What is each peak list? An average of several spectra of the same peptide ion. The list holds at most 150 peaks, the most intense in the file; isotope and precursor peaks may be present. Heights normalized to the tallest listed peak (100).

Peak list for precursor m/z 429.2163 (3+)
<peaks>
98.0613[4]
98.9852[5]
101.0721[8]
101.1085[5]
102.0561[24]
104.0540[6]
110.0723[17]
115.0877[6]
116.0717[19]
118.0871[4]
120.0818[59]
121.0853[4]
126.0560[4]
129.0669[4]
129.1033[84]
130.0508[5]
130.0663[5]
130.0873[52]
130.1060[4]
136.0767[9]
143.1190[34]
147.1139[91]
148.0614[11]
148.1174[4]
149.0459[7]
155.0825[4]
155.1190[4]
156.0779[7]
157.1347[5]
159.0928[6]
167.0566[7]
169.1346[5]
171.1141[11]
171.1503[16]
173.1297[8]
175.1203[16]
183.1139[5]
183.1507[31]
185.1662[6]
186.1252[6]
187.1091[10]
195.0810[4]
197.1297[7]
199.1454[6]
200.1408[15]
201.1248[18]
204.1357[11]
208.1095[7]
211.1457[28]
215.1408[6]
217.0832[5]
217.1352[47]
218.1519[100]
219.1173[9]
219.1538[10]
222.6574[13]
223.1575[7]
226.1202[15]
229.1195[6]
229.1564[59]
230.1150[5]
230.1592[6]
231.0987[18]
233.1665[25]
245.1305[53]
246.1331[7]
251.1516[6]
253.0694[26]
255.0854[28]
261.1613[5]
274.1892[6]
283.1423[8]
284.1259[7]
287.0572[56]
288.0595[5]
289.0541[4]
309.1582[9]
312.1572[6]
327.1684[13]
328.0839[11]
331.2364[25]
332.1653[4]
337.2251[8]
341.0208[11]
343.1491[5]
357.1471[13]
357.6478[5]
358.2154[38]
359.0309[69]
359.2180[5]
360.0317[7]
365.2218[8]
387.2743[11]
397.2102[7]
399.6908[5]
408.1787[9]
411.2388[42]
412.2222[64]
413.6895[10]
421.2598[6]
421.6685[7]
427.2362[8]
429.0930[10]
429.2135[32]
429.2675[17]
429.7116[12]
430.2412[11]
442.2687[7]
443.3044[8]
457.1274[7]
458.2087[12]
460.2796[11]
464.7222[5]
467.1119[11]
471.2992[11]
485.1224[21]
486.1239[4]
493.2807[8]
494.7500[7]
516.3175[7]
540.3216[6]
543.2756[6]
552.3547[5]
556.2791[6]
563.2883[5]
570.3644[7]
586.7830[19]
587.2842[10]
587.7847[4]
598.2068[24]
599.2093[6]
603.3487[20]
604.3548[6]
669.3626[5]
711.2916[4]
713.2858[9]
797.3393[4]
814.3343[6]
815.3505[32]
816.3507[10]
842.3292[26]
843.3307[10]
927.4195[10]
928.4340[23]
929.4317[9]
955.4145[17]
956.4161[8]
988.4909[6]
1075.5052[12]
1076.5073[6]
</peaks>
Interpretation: TIYEMTSELAK
Confidence: 99%
Mods: none; Molecular formula: C56H92N12O20S; Calculated monoisotopic mass: 1284.6272 Da; Matched intensity: 25%; Protein: Dimethyl sulfoxide reductase DmsA (dmsA, P18775); Protein positions: 565-575; Residues the ladder does not order: T1-I2, Y3-S7
What each peak is:
  101.11 immonium K
  102.06 immonium E
  104.05 immonium M
  129.10 y1-H2O
  130.09 y1-NH3
  136.08 immonium Y
  147.11 y1
  148.12 y1 isotope
  197.13 b2-H2O
  200.14 y2-H2O
  201.12 y2-NH3
  215.14 b2
  218.15 y2
  219.15 y2 isotope
  331.24 y3
  429.21 precursor^3
  442.27 y4-H2O
  460.28 y4
  927.42 a8
  955.41 b8
  956.42 b8 isotope

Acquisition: Sample from Escherichia coli. Precursor fragmentation: HCD.